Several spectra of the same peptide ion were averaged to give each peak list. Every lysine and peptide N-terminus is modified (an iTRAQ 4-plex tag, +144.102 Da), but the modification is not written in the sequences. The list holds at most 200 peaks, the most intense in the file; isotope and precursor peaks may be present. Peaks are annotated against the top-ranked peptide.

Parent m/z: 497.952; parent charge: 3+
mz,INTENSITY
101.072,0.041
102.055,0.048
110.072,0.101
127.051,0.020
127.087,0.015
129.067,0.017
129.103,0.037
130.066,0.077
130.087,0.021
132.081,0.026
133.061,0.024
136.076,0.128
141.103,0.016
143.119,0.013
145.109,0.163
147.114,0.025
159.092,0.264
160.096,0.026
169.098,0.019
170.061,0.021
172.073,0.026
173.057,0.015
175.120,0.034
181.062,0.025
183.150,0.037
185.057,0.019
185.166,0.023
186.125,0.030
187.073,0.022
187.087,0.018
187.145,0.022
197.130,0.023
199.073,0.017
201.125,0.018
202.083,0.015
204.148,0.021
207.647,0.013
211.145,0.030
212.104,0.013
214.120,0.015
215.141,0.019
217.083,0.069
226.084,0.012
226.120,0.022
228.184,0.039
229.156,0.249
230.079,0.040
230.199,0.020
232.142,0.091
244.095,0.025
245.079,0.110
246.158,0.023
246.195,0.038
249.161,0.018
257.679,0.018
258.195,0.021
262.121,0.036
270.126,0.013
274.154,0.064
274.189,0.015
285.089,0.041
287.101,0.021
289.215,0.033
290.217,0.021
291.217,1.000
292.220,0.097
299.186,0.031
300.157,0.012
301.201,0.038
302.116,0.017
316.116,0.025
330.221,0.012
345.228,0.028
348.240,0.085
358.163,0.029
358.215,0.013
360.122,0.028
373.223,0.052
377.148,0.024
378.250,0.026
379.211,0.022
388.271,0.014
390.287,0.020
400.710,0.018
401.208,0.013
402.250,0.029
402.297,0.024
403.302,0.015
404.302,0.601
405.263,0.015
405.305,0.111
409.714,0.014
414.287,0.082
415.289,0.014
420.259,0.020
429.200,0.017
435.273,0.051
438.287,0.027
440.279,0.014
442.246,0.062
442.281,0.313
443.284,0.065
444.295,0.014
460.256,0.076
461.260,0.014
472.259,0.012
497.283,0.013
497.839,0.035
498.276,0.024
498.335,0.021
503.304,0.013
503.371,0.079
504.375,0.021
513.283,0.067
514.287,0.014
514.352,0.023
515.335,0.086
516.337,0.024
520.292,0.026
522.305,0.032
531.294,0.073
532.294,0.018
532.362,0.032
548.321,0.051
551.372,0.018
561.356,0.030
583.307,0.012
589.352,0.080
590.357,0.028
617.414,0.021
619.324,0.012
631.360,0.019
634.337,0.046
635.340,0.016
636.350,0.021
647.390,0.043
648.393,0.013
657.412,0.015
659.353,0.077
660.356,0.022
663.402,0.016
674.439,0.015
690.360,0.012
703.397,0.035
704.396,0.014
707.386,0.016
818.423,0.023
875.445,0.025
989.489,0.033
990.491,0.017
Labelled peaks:
291.217,y(1) +K
404.302,y(2) +I
503.371,y(3) +V
617.414,y(4) +N
674.439,y(5) +G
232.142,b(1) +S
442.281,b(3) +PI
589.352,b(4) +F
703.397,b(5) +N
818.423,b(6) +D
875.445,b(7) +G
989.489,b(8) +N
274.189,y(1)-17
657.412,y(5)-17
204.148,a(1)
301.201,a(2)
414.287,a(3)
561.356,a(4)
172.073,int(GN)
173.057,int(DG)
183.150,int(PI-28)
186.125,int(NV-28)
202.083,int(ND-28)
211.145,int(PI)
214.120,int(NV)
230.079,int(ND)
262.121,int(FN)
287.101,int(NDG)
358.215,int(PIF)
377.148,int(FND)
472.259,int(PIFN)
145.109,cleaved tag
292.220,y(1) iso1
405.305,y(2) iso1
415.289,a(3) iso1
443.284,b(3) iso1
444.295,b(3) iso2
504.375,y(3) iso1
590.357,b(4) iso1
704.396,b(5) iso1
990.491,b(8) iso1
Best hit: SPIFNDGNVIK
Match confidence: 99%
Modifications: only the fixed ones; Elemental formula: C62[13C]6H110N16[15N]2O19; Calculated mass: 1490.8337 Da; Cleavages seen: 9 of 10; Order taken from the database: P2-I3

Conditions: The specimen is from Plasmodium falciparum. Which fragmentation method? HCD.